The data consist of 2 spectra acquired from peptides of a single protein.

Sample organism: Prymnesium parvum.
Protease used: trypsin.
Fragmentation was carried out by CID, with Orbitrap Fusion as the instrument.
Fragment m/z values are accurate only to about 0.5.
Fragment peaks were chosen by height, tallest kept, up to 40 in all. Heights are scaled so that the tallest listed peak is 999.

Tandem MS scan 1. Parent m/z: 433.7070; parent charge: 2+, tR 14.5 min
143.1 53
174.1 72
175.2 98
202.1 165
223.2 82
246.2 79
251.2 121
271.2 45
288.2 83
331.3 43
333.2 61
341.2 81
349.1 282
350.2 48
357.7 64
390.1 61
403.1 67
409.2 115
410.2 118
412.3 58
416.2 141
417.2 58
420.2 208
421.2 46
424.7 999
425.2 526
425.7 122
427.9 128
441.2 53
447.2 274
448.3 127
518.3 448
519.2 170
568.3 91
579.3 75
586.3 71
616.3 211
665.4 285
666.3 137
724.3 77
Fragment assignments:
a2	174.1
y1	175.2
b2	202.1
b3-H2O	331.3
y3	333.2
b3	349.1
b3 13C	350.2
y4	390.1
b4	420.2
b4 13C	421.2
parent-H2O++	424.7
y5	447.2
y6	518.3
y6 13C	519.2
y7	665.4
y7 13C	666.3
Candidate: NSFAGGASR, very high

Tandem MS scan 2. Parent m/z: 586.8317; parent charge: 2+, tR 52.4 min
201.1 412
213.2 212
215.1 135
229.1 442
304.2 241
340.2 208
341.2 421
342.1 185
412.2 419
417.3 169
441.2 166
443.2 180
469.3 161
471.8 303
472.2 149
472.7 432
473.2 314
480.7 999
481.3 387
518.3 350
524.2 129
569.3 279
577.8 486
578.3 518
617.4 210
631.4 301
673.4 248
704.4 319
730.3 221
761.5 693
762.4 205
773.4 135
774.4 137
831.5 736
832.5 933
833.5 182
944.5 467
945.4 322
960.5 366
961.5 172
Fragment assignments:
b2	213.2
y2	304.2
b3	341.2
b4	412.2
y3	417.3
a5	441.2
b5	469.3
y9++	480.7
y4	518.3
parent-H2O++	577.8
y5	617.4
y6	704.4
y7	761.5
y7 13C	762.4
y8	832.5
y8 13C	833.5
y9	960.5
y9 13C	961.5
Candidate: IVQAGSVTLER, very high

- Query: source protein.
  Cyclic nucleotide-binding domain-containing protein (AB1Y20_019843, A0AB34JVM0).

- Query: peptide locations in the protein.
  NSFAGGASR (141-149), IVQAGSVTLER (734-744).

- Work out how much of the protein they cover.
  20 of 939 residues, which is 2%.